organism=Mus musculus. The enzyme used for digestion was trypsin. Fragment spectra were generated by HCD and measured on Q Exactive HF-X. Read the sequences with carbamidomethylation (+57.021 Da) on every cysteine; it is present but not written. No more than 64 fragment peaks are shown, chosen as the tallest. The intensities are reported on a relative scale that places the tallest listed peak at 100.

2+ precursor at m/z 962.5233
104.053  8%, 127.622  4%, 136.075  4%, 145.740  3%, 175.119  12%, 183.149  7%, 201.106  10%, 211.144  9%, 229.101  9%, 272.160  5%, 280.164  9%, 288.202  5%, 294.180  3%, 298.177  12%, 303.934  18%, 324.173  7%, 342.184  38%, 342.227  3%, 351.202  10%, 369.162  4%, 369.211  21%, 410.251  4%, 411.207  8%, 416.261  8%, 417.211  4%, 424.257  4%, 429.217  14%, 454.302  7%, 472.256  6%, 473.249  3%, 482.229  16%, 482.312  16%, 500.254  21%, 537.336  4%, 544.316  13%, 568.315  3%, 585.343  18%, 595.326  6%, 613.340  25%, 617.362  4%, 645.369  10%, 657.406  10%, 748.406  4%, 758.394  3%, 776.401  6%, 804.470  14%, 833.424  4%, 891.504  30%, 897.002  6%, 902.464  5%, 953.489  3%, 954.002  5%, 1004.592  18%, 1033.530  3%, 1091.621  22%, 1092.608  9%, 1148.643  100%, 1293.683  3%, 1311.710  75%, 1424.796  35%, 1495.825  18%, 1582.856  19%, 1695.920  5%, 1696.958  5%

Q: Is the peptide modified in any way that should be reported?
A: None to report.

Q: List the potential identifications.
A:
  MPLSALYGSLSFLQQLR	confident

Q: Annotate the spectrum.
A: 175.119 y1 | 288.202 y2 | 416.261 y3 | 544.316 y4 | 657.406 y5 | 804.470 y6 | 891.504 y7 | 1004.592 y8 | 1091.621 y9 | 1148.643 y10 | 1311.710 y11 | 1424.796 y12 | 1495.825 y13 | 1582.856 y14 | 1695.920 y15 | 897.002 y16²⁺ | 229.101 b2 | 342.184 b3 | 429.217 b4 | 500.254 b5 | 613.340 b6 | 776.401 b7 | 833.424 b8 | 1033.530 b10 | 1293.683 y11-H2O | 324.173 b3-H2O | 411.207 b4-H2O | 595.326 b6-H2O | 758.394 b7-H2O | 201.106 a2 | 472.256 a5 | 585.343 a6 | 748.406 a7 | 954.002 parent-NH3²⁺ | 183.149 int(PL-CO) | 211.144 int(PL) | 272.160 int(LSA) | 280.164 int(PLS-H2O) | 298.177 int(PLS) | 369.211 int(PLSA) | 104.053 M immonium | 136.075 Y immonium